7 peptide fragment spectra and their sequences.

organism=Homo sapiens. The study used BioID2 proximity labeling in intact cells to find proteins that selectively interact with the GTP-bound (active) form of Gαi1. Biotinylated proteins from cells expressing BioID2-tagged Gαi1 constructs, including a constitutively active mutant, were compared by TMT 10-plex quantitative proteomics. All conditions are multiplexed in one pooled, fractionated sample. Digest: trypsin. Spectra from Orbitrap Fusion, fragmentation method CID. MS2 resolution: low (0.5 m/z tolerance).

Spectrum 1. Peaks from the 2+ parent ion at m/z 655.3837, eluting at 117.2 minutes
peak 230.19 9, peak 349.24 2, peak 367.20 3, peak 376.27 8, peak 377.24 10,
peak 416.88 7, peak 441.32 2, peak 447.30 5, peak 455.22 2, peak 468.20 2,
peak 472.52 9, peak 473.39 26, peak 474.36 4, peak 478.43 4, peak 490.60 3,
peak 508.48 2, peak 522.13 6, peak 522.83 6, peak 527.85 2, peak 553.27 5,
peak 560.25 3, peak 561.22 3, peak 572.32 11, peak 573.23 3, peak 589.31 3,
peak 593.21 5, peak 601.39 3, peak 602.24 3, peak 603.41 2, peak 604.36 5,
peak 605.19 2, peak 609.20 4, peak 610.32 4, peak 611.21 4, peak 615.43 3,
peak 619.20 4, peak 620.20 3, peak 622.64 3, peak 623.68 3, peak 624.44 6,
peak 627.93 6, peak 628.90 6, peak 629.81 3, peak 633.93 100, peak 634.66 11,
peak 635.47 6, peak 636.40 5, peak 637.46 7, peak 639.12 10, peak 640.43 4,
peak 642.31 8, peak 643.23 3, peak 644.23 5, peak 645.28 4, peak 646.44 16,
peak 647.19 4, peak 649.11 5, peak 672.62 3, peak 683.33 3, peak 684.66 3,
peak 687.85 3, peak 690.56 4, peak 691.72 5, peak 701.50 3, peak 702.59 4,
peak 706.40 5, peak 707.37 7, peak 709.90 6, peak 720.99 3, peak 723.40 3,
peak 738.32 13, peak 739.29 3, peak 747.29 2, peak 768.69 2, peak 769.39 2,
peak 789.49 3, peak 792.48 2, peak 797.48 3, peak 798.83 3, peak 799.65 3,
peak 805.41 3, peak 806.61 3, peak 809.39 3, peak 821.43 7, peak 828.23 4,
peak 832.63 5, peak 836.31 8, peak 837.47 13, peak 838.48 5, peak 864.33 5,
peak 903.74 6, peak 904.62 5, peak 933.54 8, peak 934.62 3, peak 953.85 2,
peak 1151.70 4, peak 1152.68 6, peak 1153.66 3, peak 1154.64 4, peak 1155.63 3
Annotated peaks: 376.27 -> y1 +K(+229.16), 473.39 -> y2 +P, 572.32 -> y3 +V, 701.50 -> y4 +E, 933.54 -> y6 +TM, 377.24 -> b1 +(+229.16)-F, 738.32 -> b4 +TME, 837.47 -> b5 +V, 349.24 -> a1, 646.44 -> precursor-H2O++, 474.36 -> y2 isotope, 573.23 -> y3 isotope, 739.29 -> b4 isotope, 838.48 -> b5 isotope
Peptide call: (+229.16)-FTMEVPK(+229.16) (99%)
Formula: C55[13C]8H102N10[15N]2O15S | Neutral mass: 1308.753 Da | Order not shown by the fragments: T2-M3

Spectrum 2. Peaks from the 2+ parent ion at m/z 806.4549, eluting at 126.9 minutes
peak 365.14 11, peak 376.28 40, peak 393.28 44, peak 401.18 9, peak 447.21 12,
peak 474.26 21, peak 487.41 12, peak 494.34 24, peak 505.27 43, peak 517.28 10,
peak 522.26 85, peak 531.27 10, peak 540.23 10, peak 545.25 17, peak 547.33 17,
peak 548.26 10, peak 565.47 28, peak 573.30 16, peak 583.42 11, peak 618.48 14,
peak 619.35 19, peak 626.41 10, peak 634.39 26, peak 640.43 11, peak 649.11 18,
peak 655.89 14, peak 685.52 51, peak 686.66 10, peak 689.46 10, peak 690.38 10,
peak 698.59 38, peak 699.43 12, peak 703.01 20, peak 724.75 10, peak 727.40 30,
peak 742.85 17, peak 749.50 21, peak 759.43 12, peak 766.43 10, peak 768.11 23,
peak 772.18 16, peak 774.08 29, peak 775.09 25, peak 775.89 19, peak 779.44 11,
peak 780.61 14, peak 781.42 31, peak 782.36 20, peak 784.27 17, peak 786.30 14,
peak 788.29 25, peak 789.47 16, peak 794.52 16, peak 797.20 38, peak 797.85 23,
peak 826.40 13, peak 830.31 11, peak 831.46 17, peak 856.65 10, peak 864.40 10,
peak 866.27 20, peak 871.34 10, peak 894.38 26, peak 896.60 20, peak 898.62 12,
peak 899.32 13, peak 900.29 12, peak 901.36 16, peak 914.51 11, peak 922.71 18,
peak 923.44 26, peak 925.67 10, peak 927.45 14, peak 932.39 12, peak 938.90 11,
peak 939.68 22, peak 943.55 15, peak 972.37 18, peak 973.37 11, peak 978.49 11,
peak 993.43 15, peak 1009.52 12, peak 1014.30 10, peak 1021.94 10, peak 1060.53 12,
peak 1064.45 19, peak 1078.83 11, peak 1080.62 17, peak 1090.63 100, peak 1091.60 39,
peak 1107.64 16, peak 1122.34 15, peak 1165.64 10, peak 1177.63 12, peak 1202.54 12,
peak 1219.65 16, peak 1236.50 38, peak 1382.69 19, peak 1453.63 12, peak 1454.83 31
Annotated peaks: 376.28 -> y1 +K(+229.16), 505.27 -> y2 +E, 634.39 -> y3 +E, 781.42 -> y4 +F, 894.38 -> y5 +L, 993.43 -> y6 +V, 1090.63 -> y7 +P, 1219.65 -> y8 +E, 393.28 -> b1 +(+229.16)-Y, 522.26 -> b2 +E, 619.35 -> b3 +P, 831.46 -> b5 +VL, 978.49 -> b6 +F, 1107.64 -> b7 +E, 1236.50 -> b8 +E, 365.14 -> a1, 494.34 -> a2, 797.20 -> precursor-H2O++, 782.36 -> y4 isotope, 1091.60 -> y7 isotope
Peptide call: (+229.16)-YEPVLFEEK(+229.16) (99%)
Formula: C71[13C]8H120N12[15N]2O21 | Neutral mass: 1610.895 Da | Order not shown by the fragments: none

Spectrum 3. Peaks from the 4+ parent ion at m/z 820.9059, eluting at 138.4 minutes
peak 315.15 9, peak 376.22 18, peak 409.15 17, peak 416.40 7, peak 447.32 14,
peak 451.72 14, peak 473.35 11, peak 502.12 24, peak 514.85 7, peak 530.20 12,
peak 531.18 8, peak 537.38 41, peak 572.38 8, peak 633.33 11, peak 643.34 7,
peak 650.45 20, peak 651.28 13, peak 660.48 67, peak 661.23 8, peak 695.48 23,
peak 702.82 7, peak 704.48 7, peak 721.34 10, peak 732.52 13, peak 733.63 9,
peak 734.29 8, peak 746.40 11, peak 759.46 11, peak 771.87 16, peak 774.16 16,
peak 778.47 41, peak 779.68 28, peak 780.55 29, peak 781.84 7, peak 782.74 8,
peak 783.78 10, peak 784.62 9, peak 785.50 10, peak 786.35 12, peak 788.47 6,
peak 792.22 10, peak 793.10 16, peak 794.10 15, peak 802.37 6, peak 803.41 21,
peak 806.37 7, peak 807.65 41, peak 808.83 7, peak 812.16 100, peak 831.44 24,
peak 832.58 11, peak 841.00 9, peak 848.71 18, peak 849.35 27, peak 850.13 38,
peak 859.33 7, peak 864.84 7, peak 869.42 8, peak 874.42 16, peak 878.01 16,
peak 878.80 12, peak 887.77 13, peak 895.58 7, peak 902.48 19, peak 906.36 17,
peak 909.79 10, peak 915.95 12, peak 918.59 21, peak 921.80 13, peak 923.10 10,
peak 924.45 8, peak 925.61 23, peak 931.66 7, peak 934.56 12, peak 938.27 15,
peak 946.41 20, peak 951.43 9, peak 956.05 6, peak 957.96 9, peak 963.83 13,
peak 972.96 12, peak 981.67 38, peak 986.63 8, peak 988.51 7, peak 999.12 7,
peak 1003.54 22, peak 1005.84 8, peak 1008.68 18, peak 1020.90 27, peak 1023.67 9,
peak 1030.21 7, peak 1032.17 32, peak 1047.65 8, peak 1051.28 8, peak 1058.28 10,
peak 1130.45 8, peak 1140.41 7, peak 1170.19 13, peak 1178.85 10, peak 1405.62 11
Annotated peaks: 409.15 -> y3 +YAR, 537.38 -> y4 +Q, 650.45 -> y5 +I, 721.34 -> y6 +A, 778.47 -> y7 +G, 925.61 -> y8 +F, 938.27 -> y17++, 981.67 -> y18++ +S, 1032.17 -> y19++ +T, 732.52 -> b4, 831.44 -> b5 +V, 902.48 -> b6 +A, 1003.54 -> b7 +T, 660.48 -> b10++ +SQT, 878.01 -> b14++, 1178.85 -> b20++, 832.58 -> b5 isotope
Peptide call: (+229.16)-EEMIVATSQTSQYGGDLTNTFGAIQYAR (99%)
Formula: C139[13C]4H223N36[15N]O49S | Neutral mass: 3279.594 Da | Order not shown by the fragments: E1-I4, S8-Q9, Q12-G14, G15-T20, Y26-R28

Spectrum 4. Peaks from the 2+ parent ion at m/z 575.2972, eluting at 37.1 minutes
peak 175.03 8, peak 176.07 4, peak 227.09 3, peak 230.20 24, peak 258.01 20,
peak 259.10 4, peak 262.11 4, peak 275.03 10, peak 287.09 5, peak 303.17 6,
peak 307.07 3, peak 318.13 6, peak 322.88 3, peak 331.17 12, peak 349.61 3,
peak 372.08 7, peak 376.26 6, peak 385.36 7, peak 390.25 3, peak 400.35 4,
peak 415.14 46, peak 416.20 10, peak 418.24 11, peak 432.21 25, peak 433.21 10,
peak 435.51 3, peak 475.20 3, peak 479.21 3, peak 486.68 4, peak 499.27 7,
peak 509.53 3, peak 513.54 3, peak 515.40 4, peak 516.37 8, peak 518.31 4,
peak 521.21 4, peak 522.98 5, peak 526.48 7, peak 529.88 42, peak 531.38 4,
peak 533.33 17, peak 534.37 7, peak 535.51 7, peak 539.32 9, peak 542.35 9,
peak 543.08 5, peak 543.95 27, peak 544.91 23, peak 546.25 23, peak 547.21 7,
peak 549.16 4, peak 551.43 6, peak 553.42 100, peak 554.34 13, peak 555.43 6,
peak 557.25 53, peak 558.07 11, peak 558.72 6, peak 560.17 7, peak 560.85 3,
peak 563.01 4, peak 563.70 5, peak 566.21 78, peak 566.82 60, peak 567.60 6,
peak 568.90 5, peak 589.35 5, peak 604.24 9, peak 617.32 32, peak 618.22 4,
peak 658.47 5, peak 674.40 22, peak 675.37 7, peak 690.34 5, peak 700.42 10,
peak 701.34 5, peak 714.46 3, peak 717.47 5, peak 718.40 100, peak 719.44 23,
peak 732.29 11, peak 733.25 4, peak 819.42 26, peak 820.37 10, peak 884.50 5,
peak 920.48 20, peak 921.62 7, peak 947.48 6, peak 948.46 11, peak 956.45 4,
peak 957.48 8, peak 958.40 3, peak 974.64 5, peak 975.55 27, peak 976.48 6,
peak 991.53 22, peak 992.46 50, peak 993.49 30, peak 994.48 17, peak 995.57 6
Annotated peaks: 175.03 -> y1 +R, 432.21 -> y3 +PC(+57.02), 533.33 -> y4 +T, 604.24 -> y5 +A, 732.29 -> y6 +Q, 819.42 -> y7 +S, 331.17 -> b1 +(+229.16)-T, 418.24 -> b2 +S, 546.25 -> b3 +Q, 617.32 -> b4 +A, 718.40 -> b5 +T, 975.55 -> b7 +PC(+57.02), 318.13 -> y2-NH3, 415.14 -> y3-NH3, 700.42 -> b5-H2O, 957.48 -> b7-H2O, 390.25 -> a2, 518.31 -> a3, 589.35 -> a4, 947.48 -> a7, 566.21 -> precursor-H2O++, 416.20 -> y3-NH3 isotope, 433.21 -> y3 isotope, 534.37 -> y4 isotope, 547.21 -> b3 isotope, 618.22 -> b4 isotope, 719.44 -> b5 isotope, 733.25 -> y6 isotope, 820.37 -> y7 isotope, 976.48 -> b7 isotope
Peptide call: (+229.16)-TSQATPC(+57.02)R (99%)
Formula: C43[13C]4H81N14[15N]O16S | Neutral mass: 1148.580 Da | Order not shown by the fragments: P6-C7

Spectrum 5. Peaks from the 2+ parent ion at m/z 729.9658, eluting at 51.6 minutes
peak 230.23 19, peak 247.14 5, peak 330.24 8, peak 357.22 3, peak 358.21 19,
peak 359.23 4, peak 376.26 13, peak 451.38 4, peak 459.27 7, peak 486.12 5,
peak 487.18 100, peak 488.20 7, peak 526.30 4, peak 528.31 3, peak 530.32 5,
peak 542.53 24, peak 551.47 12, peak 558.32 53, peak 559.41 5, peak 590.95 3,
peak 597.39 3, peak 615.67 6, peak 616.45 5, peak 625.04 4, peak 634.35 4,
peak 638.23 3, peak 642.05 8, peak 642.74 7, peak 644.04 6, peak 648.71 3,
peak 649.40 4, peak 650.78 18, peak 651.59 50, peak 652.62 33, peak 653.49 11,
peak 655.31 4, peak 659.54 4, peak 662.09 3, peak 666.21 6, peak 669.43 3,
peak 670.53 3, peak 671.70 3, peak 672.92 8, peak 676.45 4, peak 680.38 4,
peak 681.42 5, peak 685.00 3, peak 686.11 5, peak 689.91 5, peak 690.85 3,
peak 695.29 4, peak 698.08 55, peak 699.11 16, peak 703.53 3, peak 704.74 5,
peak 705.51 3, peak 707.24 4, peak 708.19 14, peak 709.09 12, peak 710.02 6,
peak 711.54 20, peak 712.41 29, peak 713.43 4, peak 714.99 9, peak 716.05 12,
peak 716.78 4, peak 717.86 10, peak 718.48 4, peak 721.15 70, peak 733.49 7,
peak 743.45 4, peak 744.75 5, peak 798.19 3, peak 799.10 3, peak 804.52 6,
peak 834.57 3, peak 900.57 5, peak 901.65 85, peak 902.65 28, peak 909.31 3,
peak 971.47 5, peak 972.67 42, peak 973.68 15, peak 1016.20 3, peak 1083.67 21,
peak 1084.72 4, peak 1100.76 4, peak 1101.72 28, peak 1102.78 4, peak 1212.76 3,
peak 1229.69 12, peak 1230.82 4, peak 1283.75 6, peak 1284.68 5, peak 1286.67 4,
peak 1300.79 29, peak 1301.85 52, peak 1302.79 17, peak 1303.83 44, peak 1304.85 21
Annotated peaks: 376.26 -> y1 +K(+229.16), 733.49 -> y2 +K(+229.16), 804.52 -> y3 +A, 901.65 -> y4 +P, 451.38 -> y4++, 972.67 -> y5 +A, 1101.72 -> y6 +E, 551.47 -> y6++, 358.21 -> b1 +(+229.16)-Q, 558.32 -> b3 +EA, 655.31 -> b4 +P, 1083.67 -> b6 +AK(+229.16), 330.24 -> a1, 459.27 -> a2, 530.32 -> a3, 487.18 -> b2 or y5++, 542.53 -> b6++ or y6-H2O++, 721.15 -> precursor-H2O++, 559.41 -> b3 isotope, 902.65 -> y4 isotope, 973.68 -> y5 isotope, 1102.78 -> y6 isotope
Peptide call: (+229.16)-QEAPAK(+229.16)K(+229.16) (98%)
Formula: C57[13C]12H118N13[15N]3O17 | Neutral mass: 1457.917 Da | Order not shown by the fragments: none

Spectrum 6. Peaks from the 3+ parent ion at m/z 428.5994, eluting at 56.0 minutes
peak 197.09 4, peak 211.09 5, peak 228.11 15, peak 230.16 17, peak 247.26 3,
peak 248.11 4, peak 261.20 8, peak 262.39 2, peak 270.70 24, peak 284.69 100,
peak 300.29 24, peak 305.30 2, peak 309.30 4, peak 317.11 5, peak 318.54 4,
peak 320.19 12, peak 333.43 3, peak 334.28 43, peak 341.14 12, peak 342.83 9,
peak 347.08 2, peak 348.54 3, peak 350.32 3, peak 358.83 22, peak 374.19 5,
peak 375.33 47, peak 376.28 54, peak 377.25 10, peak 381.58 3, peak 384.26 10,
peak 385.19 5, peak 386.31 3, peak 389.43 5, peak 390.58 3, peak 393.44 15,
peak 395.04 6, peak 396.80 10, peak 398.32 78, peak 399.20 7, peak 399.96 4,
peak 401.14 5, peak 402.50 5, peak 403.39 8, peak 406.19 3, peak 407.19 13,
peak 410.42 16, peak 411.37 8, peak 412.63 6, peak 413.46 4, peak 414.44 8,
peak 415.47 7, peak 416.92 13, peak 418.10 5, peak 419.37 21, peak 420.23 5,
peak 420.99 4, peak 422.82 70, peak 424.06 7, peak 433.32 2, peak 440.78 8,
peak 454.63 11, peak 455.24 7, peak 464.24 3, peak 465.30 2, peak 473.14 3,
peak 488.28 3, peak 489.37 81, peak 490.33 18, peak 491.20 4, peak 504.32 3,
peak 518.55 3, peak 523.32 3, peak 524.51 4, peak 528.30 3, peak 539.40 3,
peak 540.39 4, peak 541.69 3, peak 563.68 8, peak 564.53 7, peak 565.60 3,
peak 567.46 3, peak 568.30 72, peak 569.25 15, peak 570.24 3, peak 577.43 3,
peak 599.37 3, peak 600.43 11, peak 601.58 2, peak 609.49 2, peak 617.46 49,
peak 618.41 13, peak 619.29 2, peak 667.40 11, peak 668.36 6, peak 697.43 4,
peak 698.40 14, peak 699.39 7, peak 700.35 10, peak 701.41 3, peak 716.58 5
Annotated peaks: 376.28 -> y1 +K(+229.16), 489.37 -> y2 +L, 617.46 -> y3 +Q, 716.58 -> y4 +V, 358.83 -> y4++, 374.19 -> b2 +(+229.16)-GS, 568.30 -> b4 +GH, 284.69 -> b4++, 667.40 -> b5 +V, 334.28 -> b5++, 398.32 -> b6++ +Q, 454.63 -> b7++ +L, 600.43 -> y3-NH3, 422.82 -> precursor-H2O+++, 377.25 -> y1 isotope, 490.33 -> y2 isotope, 569.25 -> b4 isotope, 601.58 -> y3-NH3 isotope, 618.41 -> y3 isotope, 668.36 -> b5 isotope
Peptide call: (+229.16)-GSGHVQLK(+229.16) (95%)
Formula: C51[13C]8H100N14[15N]2O15 | Neutral mass: 1282.776 Da | Order not shown by the fragments: G1-S2, G3-H4

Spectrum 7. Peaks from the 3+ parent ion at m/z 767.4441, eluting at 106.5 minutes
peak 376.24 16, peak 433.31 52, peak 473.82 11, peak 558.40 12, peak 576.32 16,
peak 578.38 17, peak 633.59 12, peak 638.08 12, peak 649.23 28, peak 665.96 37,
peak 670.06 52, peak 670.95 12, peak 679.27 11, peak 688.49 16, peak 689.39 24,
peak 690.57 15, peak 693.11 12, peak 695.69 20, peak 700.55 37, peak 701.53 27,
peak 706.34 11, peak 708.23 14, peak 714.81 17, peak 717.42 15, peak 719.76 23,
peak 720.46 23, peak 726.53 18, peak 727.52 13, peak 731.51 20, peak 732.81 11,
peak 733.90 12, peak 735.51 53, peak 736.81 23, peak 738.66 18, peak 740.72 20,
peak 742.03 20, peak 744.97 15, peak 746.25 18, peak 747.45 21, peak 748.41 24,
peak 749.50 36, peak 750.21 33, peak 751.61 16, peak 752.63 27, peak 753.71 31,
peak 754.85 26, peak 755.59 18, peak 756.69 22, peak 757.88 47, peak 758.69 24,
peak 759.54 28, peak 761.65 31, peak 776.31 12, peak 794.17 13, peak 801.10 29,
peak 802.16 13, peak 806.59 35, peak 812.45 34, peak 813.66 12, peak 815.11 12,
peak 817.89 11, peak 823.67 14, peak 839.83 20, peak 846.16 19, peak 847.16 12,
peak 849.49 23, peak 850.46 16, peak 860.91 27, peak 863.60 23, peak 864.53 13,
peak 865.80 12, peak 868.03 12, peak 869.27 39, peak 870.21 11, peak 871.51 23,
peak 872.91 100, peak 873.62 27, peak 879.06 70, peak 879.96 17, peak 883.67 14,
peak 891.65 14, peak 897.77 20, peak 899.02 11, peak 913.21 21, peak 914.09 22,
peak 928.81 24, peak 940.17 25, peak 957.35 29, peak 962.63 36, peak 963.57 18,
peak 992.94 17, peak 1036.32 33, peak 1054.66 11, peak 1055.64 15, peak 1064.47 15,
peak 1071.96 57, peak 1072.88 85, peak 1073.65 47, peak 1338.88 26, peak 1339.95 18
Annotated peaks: 376.24 -> y1 +K(+229.16), 700.55 -> y4 +PQV, 1055.64 -> y8, 1338.88 -> y11 +PSV, 670.06 -> y11++, 726.53 -> y12++ +L, 806.59 -> y13++ +C(+57.02), 957.35 -> y16++ +STL, 576.32 -> b4, 689.39 -> b5 +L, 962.63 -> b7 +C(+57.02)L, 801.10 -> b14++, 849.49 -> b6 or b15++, 761.65 -> precursor-H2O+++, 963.57 -> b7 isotope, 1339.95 -> y11 isotope
Peptide call: (+229.16)-SASTLC(+57.02)LPSVGAARPQVK(+229.16) (99%)
Formula: C94[13C]8H176N26[15N]2O29S | Neutral mass: 2299.310 Da | Order not shown by the fragments: S1-A2, S3-T4, P8-V10, G11-R14, P15-V17